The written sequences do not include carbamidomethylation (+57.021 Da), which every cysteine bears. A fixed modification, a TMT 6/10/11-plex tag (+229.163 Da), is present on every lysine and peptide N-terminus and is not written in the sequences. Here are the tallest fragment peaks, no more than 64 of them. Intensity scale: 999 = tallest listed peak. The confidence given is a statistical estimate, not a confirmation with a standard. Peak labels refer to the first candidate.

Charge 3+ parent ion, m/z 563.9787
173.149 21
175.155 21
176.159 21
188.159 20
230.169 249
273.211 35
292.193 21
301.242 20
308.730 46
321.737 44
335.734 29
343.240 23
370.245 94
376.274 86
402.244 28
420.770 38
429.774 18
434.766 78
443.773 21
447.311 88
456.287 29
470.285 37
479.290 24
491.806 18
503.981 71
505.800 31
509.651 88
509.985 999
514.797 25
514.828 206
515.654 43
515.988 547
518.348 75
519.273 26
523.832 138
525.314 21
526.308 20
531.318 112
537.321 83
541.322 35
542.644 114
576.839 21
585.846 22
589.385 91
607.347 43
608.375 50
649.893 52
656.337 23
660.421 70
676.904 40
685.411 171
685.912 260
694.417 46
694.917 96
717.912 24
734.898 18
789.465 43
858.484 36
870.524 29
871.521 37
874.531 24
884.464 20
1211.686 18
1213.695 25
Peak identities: 230.17 (whole tag), 376.27 (y1), 402.24 (b3-H3PO4^2), 447.31 (y2), 518.35 (y3), 531.32 (precursor-H3PO4^3), 542.64 (precursor-CH4SO^3), 589.39 (y4), 608.38 (y8-H3PO4^2), 660.42 (y5), 789.47 (y6), 858.48 (y7-H3PO4)
Sequences that fit:
* M[Oxidation]KS[Phospho]EAAAAK [90%]
Modified residues: oxidation on M1 and phosphorylation on S3; Theoretical neutral mass: 1688.9141 Da; Explained intensity: 21%; Organism: Chlamydomonas reinhardtii

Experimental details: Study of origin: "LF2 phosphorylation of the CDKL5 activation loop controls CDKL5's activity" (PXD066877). This one is from Chlamydomonas reinhardtii. Sample conditions: method: TMT 6-plex, Q Exactive Plus. Enzyme used for proteolysis: trypsin. Precursor fragmentation: HCD.